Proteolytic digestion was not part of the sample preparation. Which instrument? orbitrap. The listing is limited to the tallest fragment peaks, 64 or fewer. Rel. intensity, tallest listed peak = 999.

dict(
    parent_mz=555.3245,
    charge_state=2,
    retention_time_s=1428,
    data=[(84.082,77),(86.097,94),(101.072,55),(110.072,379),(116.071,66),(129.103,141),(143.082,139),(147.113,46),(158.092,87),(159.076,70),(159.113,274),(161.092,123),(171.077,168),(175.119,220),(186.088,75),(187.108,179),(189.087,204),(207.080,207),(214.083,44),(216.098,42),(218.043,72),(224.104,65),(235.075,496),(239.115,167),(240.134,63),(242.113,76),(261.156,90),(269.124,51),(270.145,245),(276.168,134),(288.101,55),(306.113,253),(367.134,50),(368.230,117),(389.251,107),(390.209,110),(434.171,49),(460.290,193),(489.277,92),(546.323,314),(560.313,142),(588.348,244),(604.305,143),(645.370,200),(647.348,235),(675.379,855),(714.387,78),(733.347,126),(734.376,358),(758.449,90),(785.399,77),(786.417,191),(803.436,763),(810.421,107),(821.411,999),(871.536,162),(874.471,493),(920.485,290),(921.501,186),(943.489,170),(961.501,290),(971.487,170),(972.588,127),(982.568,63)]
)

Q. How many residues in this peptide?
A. Number of residues: 10.

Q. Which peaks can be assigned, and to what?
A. y1 = 175.119, y2 = 276.168, y6 = 645.370, y7 = 758.449, y8 = 871.536, y9 = 972.588, b2 = 239.115, y1-NH3 = 158.092, prec-H2O^2+ = 546.323, immonium K-NH3 = 84.082, immonium L/I = 86.097, immonium H = 110.072

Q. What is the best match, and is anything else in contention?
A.
1. HTILPGSKTR | 98%

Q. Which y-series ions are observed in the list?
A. y1, y2, y6, y7, y8 and y9.

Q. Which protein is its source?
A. Ankyrin repeat domain-containing protein 11 (ANKRD11, Q6UB99), residues 431 to 440.

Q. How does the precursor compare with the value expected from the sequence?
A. The error is -0.8 ppm, given a calculated m/z of 555.3249.